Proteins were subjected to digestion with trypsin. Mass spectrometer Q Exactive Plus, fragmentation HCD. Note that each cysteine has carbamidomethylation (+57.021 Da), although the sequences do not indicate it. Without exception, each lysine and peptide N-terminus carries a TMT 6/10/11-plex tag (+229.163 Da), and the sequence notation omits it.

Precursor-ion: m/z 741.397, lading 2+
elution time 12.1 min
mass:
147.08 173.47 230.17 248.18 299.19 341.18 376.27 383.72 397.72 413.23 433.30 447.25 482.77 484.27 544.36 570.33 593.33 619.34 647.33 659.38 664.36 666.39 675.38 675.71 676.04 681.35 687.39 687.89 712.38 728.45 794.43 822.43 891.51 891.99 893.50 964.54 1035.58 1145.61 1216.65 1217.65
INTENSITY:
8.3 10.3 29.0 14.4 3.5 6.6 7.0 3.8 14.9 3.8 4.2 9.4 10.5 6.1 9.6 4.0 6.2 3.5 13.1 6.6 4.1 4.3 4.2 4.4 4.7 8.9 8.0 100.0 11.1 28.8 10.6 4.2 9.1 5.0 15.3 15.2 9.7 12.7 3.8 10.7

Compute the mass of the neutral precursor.
1480.779 Da [(m/z − 1.00728) × 2].

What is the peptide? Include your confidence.
HAQDLVAAQTAQ
Estimated confidence: 0.99

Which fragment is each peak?
- y1, 147.08
- intact tag, 230.17
- b6^2, 447.25
- b7^2, 482.77
- b4, 681.35
- b5, 794.43
- b6, 893.50
- b7, 964.54
- b8, 1035.58
- b9-H2O, 1145.61

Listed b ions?
b4, b5, b6, b7 and b8.

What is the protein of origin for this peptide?
Reticulon-like protein (CTHT_0038600, G0S8M4, Chaetomium thermophilum), residues 260 to 271.